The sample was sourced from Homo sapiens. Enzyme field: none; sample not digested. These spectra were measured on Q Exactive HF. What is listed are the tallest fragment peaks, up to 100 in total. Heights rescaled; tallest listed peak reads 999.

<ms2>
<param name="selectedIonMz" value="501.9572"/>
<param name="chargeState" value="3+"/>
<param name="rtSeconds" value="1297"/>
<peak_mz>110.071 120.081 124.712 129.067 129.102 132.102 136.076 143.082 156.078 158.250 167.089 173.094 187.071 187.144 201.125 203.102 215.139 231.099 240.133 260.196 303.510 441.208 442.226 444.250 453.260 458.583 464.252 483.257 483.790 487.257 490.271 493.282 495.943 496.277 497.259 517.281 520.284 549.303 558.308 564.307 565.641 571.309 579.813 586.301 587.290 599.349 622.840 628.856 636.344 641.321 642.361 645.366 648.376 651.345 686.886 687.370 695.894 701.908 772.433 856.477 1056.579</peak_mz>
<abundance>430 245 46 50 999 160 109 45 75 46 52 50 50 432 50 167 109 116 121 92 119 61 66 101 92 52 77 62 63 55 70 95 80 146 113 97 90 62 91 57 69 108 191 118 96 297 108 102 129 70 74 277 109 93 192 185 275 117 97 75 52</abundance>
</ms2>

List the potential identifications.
{"TLLRDEKKMEKL": 0.99}

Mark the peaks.
132.10 y(1); 187.14 a(2); 215.14 b(2); 260.20 y(2); 444.25 y(7)-H2O 2+; 453.26 y(7) 2+; 483.79 b(8)-H2O 2+; 496.28 precursor-NH3 3+; 517.28 int EKKM; 520.28 y(4); 579.81 y(9)-H2O 2+; 599.35 b(5); 622.84 b(10) 2+; 645.37 y(10) 2+; 648.38 y(5); 686.89 b(11) 2+; 701.91 y(11) 2+

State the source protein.
Talin-1 (TLN1, Q9Y490), residues 150 to 161.

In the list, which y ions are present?
y1, y2, y4, y5, y7, y10 and y11.

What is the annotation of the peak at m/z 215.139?
m/z 215.139 is identified as b(2), representing the first 2 residues (TL), charge 1+.